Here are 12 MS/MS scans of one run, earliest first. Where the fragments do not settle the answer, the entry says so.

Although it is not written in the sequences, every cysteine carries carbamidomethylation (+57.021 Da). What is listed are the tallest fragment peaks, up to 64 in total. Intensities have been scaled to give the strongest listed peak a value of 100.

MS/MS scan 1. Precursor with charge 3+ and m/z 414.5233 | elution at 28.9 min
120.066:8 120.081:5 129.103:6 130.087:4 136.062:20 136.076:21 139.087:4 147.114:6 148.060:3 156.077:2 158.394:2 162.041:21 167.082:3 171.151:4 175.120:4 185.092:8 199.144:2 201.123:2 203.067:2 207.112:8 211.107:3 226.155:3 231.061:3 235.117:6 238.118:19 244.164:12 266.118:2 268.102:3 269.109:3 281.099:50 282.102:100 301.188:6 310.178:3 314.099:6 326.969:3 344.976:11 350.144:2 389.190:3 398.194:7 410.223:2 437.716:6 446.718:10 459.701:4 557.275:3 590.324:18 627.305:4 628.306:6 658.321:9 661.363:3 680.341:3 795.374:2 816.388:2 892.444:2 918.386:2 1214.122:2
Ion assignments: y1 147.114 | y2 310.178 | y4 557.275 | y5 658.321 | y6 795.374 | y6²⁺ 398.194 | y7 892.444 | y7²⁺ 446.718 | y1-H2O 129.103 | y1-NH3 130.087 | y6-H2O²⁺ 389.190 | y7-H2O²⁺ 437.716 | a2 207.112 | imm Y 136.076
Leading candidate: AYDPHTGW[Trp->Kynurenin]YK (0.75); else something else (0.25)

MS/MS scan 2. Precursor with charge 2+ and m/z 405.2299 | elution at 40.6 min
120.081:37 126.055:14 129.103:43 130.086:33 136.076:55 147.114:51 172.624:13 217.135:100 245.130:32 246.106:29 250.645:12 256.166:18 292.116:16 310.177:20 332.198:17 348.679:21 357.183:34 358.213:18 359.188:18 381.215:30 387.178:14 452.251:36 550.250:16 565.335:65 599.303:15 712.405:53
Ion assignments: y1 147.114 | y2 310.177 | y3 381.215 | y4 452.251 | y5 565.335 | y6 712.405 | b2 245.130 | b3 358.213 | y1-H2O 129.103 | y1-NH3 130.086 | a2 217.135 | internal-IAA 256.166 | internal-FIA 332.198 | imm F 120.081 | imm Y 136.076
Leading candidate: PFIAAYK (0.99)

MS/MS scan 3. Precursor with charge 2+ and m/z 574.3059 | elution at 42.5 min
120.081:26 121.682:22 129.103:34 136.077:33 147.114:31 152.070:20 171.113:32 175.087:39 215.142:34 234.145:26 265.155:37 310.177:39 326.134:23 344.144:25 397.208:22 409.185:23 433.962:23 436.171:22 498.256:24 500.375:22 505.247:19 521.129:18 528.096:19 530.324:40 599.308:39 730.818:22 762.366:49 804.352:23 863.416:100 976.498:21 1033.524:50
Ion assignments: y1 147.114 | y2 234.145 | y3 397.208 | y4 498.256 | y5 599.308 | y6 762.366 | y7 863.416 | y8 976.498 | y9 1033.524 | b2 171.113 | y1-H2O 129.103 | internal-IT 215.142 | imm Y 136.077
Leading candidate: LGITYTTYSK picked at isotope +1 (0.99)

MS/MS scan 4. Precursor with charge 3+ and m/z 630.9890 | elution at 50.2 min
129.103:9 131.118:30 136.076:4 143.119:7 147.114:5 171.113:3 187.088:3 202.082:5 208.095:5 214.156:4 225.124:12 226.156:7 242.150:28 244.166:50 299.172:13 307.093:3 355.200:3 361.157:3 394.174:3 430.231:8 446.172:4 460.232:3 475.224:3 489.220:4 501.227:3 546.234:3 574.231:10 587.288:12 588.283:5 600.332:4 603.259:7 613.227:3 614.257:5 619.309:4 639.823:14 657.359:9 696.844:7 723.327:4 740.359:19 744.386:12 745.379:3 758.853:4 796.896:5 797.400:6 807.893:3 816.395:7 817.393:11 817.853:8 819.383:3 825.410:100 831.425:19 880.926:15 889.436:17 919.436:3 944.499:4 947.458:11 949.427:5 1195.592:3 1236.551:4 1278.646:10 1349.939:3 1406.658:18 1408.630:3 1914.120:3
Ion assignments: no assignments
Leading candidate: none found

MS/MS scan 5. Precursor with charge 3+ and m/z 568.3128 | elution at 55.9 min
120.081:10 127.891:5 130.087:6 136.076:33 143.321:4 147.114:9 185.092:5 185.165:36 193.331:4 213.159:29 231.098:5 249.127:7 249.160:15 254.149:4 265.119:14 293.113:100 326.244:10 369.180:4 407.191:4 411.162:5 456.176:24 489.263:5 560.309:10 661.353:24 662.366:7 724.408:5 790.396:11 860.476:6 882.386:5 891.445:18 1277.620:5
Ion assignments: y1 147.114 | y4 489.263 | y5 560.309 | y6 661.353 | y7 790.396 | y8 891.445 | y12 1277.620 | b2 213.159 | b3 326.244 | y1-NH3 130.087 | a2 185.165
Leading candidate: IVIVDGTITETADQVK picked at isotope +1 (0.99)

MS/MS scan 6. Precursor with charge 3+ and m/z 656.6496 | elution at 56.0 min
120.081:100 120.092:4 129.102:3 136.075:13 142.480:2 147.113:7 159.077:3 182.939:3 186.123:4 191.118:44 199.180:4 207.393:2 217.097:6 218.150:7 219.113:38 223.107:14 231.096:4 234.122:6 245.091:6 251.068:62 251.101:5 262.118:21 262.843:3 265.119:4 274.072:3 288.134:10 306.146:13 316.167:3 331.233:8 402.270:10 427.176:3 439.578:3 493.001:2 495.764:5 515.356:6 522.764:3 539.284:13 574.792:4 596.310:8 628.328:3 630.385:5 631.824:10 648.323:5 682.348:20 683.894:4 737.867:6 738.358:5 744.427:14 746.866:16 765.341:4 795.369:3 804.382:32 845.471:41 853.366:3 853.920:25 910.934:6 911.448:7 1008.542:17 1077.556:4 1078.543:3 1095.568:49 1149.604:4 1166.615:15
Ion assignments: y9²⁺ 522.764 | y10²⁺ 596.310 | y11²⁺ 631.824 | y12²⁺ 682.348 | y13²⁺ 746.866 | y14²⁺ 804.382 | y15²⁺ 853.920 | y16²⁺ 910.934 | b2 262.118 | y13-H2O²⁺ 737.867 | y13-NH3²⁺ 738.358 | y14-H2O²⁺ 795.369 | b2-NH3 245.091 | a2 234.122 | internal-FTG-H2O 288.134 | internal-FTG 306.146 | imm F 120.081
Leading candidate: FNVDETAFTGAW[Oxidation]GRPQR (0.60); else FNVDETAFTGAWGRP[Oxidation]QR (0.05); else something else (0.35)

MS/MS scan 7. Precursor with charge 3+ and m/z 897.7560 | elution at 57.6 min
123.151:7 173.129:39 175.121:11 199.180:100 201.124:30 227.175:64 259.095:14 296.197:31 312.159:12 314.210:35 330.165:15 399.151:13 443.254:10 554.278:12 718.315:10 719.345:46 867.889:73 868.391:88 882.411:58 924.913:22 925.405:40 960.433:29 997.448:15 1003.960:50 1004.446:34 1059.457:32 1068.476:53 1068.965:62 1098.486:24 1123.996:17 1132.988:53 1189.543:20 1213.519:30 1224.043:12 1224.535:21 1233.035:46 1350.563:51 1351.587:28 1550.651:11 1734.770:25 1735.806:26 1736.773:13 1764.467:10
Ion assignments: y1 175.121 | y5 719.345 | y6 882.411 | y7 997.448 | y8 1098.486 | y9 1213.519 | y10 1350.563 | y14 1734.770 | y14²⁺ 867.889 | y15²⁺ 924.913 | y16²⁺ 960.433 | y17²⁺ 1003.960 | y18²⁺ 1068.476 | y19²⁺ 1132.988 | y20²⁺ 1189.543 | y21²⁺ 1233.035 | b2 227.175 | b3 314.210 | y18-H2O²⁺ 1059.457 | y19-H2O²⁺ 1123.996 | y21-H2O²⁺ 1224.043 | y21-NH3²⁺ 1224.535 | b3-H2O 296.197 | a2 199.180 | internal-LS-CO 173.129 | internal-LS 201.124 | internal-EE 259.095 | internal-SLE 330.165 | y14²⁺ M+1 868.391
Leading candidate: LLSLEESANPSSLHDTDYPTW[Dioxidation]QR (0.85); else something else (0.15)

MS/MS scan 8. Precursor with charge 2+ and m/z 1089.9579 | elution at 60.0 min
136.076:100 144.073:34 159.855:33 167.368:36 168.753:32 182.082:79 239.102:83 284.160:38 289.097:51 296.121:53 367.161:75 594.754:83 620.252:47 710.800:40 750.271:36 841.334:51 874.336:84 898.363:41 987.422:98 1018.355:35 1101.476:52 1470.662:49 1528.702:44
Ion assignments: y1 182.082 | y2 239.102 | y3 296.121 | y4 367.161 | b2 289.097 | b8 874.336 | b9 987.422 | imm Y 136.076
Leading candidate: CQGVDNAELNSCYTSIAGGY (0.90)

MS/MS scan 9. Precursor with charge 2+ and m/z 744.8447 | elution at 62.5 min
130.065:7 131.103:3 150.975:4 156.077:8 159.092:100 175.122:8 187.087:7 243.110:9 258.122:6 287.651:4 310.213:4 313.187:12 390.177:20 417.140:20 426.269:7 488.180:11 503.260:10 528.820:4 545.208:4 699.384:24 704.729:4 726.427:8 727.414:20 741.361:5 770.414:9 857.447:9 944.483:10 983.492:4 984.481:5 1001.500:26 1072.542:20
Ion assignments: y1 156.077 | y2 243.110 | y3 390.177 | y4 503.260 | y6 699.384 | y7 770.414 | y8 857.447 | y9 944.483 | y10 1001.500 | y11 1072.542 | b3 417.140 | b4 488.180 | b5 545.208 | y10-H2O 983.492 | internal-WA 258.122 | internal-PVI 310.213 | imm W 159.092
Leading candidate: DDWAGSSAPVIFSH (0.99)

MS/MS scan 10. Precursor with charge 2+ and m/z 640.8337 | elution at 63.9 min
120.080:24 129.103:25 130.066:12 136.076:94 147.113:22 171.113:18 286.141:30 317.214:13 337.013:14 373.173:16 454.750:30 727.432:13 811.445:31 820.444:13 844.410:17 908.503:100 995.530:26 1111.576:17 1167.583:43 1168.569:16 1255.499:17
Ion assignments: y7 811.445 | y8 908.503 | y8²⁺ 454.750 | y9 995.530 | y11 1167.583 | b2 171.113 | b3 286.141 | b4 373.173 | imm F 120.080
Leading candidate: IGDSPGSFFVVR (0.90)

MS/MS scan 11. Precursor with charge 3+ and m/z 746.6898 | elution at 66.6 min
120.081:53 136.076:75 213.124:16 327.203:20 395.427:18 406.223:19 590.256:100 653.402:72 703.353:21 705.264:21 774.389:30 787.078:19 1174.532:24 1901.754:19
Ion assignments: y5 590.256 | y6 703.353 | y7 774.389 | b13 1174.532 | imm F 120.081
Leading candidate: VGSLLAAGM[Oxidation]AGDDAAFAIPCADK picked at isotope +1 (0.60); else something else (0.40)

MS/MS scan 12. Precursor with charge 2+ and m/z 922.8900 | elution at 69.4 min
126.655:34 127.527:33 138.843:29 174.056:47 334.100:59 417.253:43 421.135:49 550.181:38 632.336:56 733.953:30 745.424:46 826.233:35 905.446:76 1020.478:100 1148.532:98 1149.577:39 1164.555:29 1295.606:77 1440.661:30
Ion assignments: y3 417.253 | y5 632.336 | y6 745.424 | y7 905.446 | y8 1020.478 | y9 1148.532 | y10 1295.606 | b2 334.100 | b3 421.135 | b4 550.181
Leading candidate: DW[Dioxidation]SEFQDCLSQIER (0.90)

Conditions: Species listed for the study: Lathyrus oleraceus and Aspergillus oryzae RIB40. Recorded for this sample: material: aqueous extract of colonized pea; time: 7 days; medium: whole yellow pea (solid-state fermentation). Cleaved with trypsin. Instrument for these spectra: Orbitrap Exploris 480.